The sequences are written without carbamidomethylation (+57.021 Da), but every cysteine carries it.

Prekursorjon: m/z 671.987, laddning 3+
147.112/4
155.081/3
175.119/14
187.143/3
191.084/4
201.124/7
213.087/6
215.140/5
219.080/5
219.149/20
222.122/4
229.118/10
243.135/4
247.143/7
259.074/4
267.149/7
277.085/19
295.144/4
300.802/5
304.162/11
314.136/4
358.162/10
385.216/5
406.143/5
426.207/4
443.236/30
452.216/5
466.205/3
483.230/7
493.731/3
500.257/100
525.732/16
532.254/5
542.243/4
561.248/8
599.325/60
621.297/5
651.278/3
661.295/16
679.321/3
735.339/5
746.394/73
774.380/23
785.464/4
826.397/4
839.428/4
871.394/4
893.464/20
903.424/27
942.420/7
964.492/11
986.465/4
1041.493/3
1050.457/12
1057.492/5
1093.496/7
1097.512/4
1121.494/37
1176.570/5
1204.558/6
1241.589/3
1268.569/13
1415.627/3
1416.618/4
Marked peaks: 155.081 int GP, 175.119 y1+, 191.084 int M[+15.9949]A-CO, 201.124 int LD-CO, 215.140 int EL-CO, 219.080 int M[+15.9949]A, 219.149 int FV-CO, 222.122 y4++, 229.118 int LD, 243.135 int EL, 247.143 int FV, 259.074 int M[+15.9949]E-H2O, 267.149 int FF-CO, 277.085 int M[+15.9949]E, 295.144 int FF, 304.162 int FVG, 385.216 b3+, 426.207 y4-NH3+, 443.236 y4+, 452.216 b7++, 483.230 y5-NH3+, 500.257 y5+, 525.732 b8++, 532.254 b4+, 561.248 b9++, 599.325 y6+, 661.295 b5+, 746.394 y7+, 774.380 b6+, 839.428 b7-CH4SO+, 893.464 y8+, 903.424 b7+, 964.492 y9+, 986.465 b8-CH4SO+, 1050.457 b8+, 1057.492 b9-CH4SO+, 1093.496 a9+, 1121.494 b9+, 1176.570 y11-CH4SO+, 1204.558 b10-CH4SO+, 1268.569 b10+, 1415.627 b11+, 1416.618 b11+ iso1
Candidate: RLDM[+15.9949]ELEM[+15.9949]AFFVGPGNR, 99%
Elemental formula: C87H136N24O27S2
Intensity explained: 87%
Cleavages seen: 12 of 16
Protein: Fumarylacetoacetase (Fah, P25093)
Position in protein: 195-211
Protein's organism: Rattus norvegicus

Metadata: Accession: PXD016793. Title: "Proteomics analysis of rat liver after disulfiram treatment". Sample from Rattus norvegicus. The sample: strain: Sprague-Dawley; material: liver; treatment: none (standard diet alone); dose: 0 mg/kg body weight; medium: standard diet; time: 12 weeks. Protease used: trypsin. Precursors were fragmented using HCD; instrument: Q Exactive.